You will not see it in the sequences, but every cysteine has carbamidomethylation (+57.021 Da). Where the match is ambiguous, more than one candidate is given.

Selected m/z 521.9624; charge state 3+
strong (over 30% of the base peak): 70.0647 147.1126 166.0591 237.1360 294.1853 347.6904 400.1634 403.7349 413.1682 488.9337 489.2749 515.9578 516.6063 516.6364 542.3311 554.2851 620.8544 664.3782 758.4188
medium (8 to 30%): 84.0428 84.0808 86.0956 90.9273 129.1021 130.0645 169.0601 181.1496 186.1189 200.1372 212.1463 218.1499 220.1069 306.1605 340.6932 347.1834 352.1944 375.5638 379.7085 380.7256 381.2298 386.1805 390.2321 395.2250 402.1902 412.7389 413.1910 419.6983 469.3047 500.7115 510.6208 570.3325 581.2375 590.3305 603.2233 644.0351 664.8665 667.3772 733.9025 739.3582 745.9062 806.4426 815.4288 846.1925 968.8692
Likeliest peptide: VHSSGKPIPACAVLK
Assignment confidence: fairly confident, 90%
Next best: none found
Modifications: only the fixed ones
Theoretical neutral mass: 1562.8603 Da
Mass error: +3.2 ppm
Intensity explained: 44%
Bond coverage: 7 of 14
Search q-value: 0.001
Precursor neutral mass: 1562.865 Da
Ion assignments:
y1	147.1126
y5	590.3305
y7	758.4188
y7++	379.7085
y12++	620.8544
y13++	664.3782
y14+++	488.9337
b2	237.1360
b7++	347.1834
b8	806.4426
b8++	403.7349
y1-H2O	129.1021
b3-H2O	306.1605
precursor-H2O+++	515.9578
int PACA	400.1634
imm P	70.0647
imm K-NH3	84.0808
imm L/I	86.0956

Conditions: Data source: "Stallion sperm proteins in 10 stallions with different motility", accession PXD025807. The specimen is from Equus caballus. Sperm proteins digested with trypsin; peptides separated on an AdvanceBio Peptide Mapping C18 column (65 min acetonitrile gradient) and analysed on an Agilent Q-TOF in positive ESI with auto MS/MS, label-free. Experimental condition: material: spermatozoa; method: reversed-phase UHPLC, positive ESI, Q-TOF, auto MS/MS, label-free. The proteins were cleaved with trypsin. The spectra were recorded with CID fragmentation.